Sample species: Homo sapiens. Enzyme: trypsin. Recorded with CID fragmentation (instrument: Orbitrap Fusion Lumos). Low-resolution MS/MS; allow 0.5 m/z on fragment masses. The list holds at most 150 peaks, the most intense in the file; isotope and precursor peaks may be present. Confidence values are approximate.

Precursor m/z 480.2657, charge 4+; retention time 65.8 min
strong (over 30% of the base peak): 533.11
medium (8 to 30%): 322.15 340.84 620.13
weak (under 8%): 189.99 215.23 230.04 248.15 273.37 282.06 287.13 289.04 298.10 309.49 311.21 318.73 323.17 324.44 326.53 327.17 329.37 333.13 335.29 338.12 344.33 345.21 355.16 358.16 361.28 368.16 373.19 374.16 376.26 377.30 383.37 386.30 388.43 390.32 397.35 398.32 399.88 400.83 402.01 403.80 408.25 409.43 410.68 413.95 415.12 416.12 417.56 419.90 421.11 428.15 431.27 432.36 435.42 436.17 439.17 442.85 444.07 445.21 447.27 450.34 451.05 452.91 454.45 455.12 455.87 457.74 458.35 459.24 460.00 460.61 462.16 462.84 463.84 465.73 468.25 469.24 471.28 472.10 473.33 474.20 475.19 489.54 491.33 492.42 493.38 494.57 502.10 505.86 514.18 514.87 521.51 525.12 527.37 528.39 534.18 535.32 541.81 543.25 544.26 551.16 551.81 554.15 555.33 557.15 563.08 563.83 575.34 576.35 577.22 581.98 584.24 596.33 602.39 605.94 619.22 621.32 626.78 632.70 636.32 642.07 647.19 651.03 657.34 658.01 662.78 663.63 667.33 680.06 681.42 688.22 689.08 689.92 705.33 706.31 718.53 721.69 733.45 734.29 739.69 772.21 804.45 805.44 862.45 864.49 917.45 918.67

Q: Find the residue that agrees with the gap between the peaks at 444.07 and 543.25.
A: A gap of 99.18 fits valine (V), residue mass 99.07.

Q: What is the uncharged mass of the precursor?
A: 1917.034 Da, i.e. (m/z − 1.00728) × 4.

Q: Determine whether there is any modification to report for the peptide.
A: Yes, the peptide is modified: a TMT 6/10/11-plex tag on the N-terminus and a TMT 6/10/11-plex tag on K9.

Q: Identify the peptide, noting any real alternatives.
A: [TMT6plex]-DVVHLDSEK[TMT6plex]DFR
Posterior probability: 99%

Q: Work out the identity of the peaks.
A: 322.15 (y(2)+), 505.86 (y(6)++), 620.13 (y(8)++), 444.07 (b(2)+), 543.25 (b(3)+), 340.84 (b(4)++), 533.11 (b(10)+++), 544.26 (b(3)+ iso1)

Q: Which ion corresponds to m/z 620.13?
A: What appears at m/z 620.13 is y(8)++, namely the last 8 residues (LDSEKDFR), charge 2+.

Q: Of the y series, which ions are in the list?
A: y2, y6 and y8.

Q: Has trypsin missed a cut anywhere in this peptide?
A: Missed after K9; count 1.

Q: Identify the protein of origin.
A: Protein disulfide-isomerase A5 (PDIA5, Q14554), residues 152 to 163.